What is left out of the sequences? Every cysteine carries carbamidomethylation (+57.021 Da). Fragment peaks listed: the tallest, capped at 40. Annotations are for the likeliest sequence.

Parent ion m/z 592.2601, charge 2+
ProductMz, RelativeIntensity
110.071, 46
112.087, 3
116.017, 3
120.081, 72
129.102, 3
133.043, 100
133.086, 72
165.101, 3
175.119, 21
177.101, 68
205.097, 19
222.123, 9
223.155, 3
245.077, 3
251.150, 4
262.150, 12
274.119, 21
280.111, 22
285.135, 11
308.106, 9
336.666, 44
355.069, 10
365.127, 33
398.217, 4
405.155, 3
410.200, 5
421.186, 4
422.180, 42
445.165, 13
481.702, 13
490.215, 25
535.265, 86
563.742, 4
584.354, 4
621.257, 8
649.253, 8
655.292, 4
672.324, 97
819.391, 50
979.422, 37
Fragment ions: 175.119 y1 +R, 262.150 y2 +S, 422.180 y3 +C, 535.265 y4 +L, 672.324 y5 +H, 336.666 y5²⁺, 819.391 y6 +F, 410.200 y6²⁺, 979.422 y7 +C, 490.215 y7²⁺, 205.097 b2 +GF, 365.127 b3 +C, 649.253 b5 +FH, 405.155 y3-NH3, 655.292 y5-NH3, 481.702 y7-NH3²⁺, 177.101 a2, 621.257 a5, 223.155 internal HL-CO, 251.150 internal HL, 280.111 internal FC-CO, 285.135 internal FH, 308.106 internal FC, 398.217 internal FHL, 445.165 internal CFH, 110.071 imm(H), 112.087 imm(R-NH3), 120.081 imm(F), 133.043 imm(C(cam))
Suggested sequence: GFCFHLCSR
Match confidence: 99%
Alternatives: n/a
Chemical formula: C51H74N16O13S2 | Matched intensity: 86% | Bonds covered: 7 of 8 | From protein: ATP-dependent RNA helicase A (DHX9, Q08211) | Measured neutral mass: 1182.506 Da | Residues the ladder does not order: G1-F2

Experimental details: Sample origin: Homo sapiens. Sample details: run type: fraction series; strain: MHCC97H; material: cells; health: hepatocellular carcinoma; method: Q Exactive, data-dependent LC-MS/MS. The technique used to fragment the peptides was HCD.